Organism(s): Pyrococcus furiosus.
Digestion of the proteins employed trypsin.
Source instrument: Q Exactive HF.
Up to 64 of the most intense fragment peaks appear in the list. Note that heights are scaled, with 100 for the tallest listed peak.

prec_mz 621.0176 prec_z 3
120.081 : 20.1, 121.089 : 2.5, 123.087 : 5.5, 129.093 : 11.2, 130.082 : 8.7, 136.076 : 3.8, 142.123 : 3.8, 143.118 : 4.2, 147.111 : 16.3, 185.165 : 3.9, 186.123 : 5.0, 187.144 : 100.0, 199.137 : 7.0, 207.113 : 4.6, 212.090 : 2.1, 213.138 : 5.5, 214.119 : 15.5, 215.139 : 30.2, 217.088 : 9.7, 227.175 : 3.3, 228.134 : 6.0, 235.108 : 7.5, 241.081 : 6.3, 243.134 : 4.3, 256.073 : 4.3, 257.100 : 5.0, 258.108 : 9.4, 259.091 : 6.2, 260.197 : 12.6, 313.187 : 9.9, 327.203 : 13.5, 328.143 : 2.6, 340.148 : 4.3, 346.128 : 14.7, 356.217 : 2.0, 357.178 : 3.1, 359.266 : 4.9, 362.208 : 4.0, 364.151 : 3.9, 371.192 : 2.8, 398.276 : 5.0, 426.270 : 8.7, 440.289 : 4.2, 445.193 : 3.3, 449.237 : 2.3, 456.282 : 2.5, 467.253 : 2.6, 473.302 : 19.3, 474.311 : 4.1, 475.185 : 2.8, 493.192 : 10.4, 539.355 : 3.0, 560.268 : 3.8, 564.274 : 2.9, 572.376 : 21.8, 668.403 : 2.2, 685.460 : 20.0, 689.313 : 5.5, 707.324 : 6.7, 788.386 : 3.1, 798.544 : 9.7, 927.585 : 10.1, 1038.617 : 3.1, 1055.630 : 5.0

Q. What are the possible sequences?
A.
* TIFSEEVQELLVNVIK, probability 99%

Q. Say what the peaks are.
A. 147.111: y1; 260.197: y2; 359.266: y3; 473.302: y4; 572.376: y5; 685.460: y6; 798.544: y7; 927.585: y8; 215.139: b2; 362.208: b3; 449.237: b4; 707.324: b6; 456.282: y4-NH3; 1038.617: y9-NH3; 560.268: b5-H2O; 689.313: b6-H2O; 788.386: b7-H2O; 187.144: a2; 186.123: int(VN-CO); 207.113: int(FS-CO); 214.119: int(VN); 227.175: int(LL); 228.134: int(VQ); 235.108: int(FS); 241.081: int(EE-H2O); 243.134: int(EL); 258.108: int(QE); 259.091: int(EE); 313.187: int(VNV); 327.203: int(LVN); 356.217: int(ELL); 357.178: int(EVQ); 364.151: int(FSE); 371.192: int(QEL); 426.270: int(LVNV); 440.289: int(LLVN); 445.193: int(SEEV); 493.192: int(FSEE); 120.081: imm(F)